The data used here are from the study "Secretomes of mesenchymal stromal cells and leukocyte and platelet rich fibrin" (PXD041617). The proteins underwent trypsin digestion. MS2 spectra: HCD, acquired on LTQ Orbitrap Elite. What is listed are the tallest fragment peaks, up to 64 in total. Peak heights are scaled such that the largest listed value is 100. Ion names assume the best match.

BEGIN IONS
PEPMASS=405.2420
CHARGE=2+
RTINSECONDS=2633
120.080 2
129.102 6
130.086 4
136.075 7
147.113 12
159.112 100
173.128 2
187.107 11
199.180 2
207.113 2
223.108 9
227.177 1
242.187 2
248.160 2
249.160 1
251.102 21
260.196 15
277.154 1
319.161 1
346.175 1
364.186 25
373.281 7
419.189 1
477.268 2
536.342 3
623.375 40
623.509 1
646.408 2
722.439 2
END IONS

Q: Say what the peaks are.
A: 129.102 -> y1-H2O+; 130.086 -> y1-NH3+; 136.075 -> imm Y; 147.113 -> y1+; 159.112 -> a2+; 187.107 -> b2+; 199.180 -> int LL-CO; 223.108 -> int SY-CO; 227.177 -> int LL; 242.187 -> y2-H2O+; 249.160 -> int YL-CO; 251.102 -> int SY; 260.196 -> y2+; 277.154 -> int YL; 346.175 -> int SYL-H2O; 364.186 -> int SYL; 373.281 -> y3+; 419.189 -> b4-H2O+; 477.268 -> int SYLL; 536.342 -> y4+; 623.375 -> y5+; 722.439 -> y6+

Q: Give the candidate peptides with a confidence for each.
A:
  SVSYLLK (0.99)

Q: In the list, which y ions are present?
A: y1, y2, y3, y4, y5 and y6.

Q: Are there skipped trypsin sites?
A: Count: 0.

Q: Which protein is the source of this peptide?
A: Filamin-A (FLNA, P21333), residues 2615 to 2621.